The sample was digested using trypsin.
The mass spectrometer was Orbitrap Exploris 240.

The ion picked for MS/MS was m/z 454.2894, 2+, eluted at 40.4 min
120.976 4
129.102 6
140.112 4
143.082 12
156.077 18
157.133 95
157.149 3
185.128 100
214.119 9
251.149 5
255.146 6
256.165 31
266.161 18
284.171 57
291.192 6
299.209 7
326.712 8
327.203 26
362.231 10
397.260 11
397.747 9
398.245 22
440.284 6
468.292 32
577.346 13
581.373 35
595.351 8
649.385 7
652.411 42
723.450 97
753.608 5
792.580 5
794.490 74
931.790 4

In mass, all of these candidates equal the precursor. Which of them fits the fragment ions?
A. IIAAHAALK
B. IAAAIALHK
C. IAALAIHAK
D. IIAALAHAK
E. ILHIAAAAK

B, peptide IAAAIALHK. The counts of b and y ions that match are 3 for A, 15 for B, 10 for C, 2 for D and 2 for E.

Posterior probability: 99%
Fragment assignments: b(2)+ 185.128, y(7)+ 723.450, a(2)+ 157.133, y(8)+ 794.490, y(2)+ 284.171, y(6)+ 652.411, y(5)+ 581.373, y(4)+ 468.292, b(3)+ 256.165, b(4)+ 327.203, y(2)-H2O+ 266.161, internal-AA 143.082, y(3)+ 397.260, y(7)++ 362.231, internal-AAA 214.119, y(8)++ 397.747, y(6)++ 326.712, a(4)+ 299.209, y(1)-H2O+ 129.102, y(5)++ 291.192, b(5)+ 440.284, internal-LH 251.149